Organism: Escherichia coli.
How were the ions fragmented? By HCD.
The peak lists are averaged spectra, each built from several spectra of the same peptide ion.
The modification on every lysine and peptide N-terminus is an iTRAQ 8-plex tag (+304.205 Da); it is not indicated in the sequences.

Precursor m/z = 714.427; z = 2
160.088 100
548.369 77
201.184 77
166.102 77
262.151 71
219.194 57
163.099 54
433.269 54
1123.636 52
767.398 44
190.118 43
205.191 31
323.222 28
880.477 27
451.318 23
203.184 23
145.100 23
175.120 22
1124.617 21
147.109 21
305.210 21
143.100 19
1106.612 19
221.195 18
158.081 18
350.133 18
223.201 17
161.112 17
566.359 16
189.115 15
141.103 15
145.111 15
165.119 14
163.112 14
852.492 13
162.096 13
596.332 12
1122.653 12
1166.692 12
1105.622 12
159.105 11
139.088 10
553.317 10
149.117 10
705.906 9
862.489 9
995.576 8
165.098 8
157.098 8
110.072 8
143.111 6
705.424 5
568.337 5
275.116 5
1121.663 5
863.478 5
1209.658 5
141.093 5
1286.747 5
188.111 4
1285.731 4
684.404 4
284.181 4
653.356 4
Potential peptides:
1. QYGNIPK [0.99]
Mods: only the fixed ones
Elemental formula: C51[13C]14H106N16[15N]2O17
Bonds covered: 6 of 6
Source protein: Murein hydrolase activator NlpD (nlpD, P0ADA3)
Order not fixed by the main ion series: none
Ions assigned:
305.21,intact tag
433.27,b1+
451.32,y1+
548.37,y2+
568.34,a2+
596.33,b2+
653.36,b3+
705.42,prec-H2O++
705.91,prec-NH3++
767.40,b4+
852.49,a5+
880.48,b5+
995.58,y6+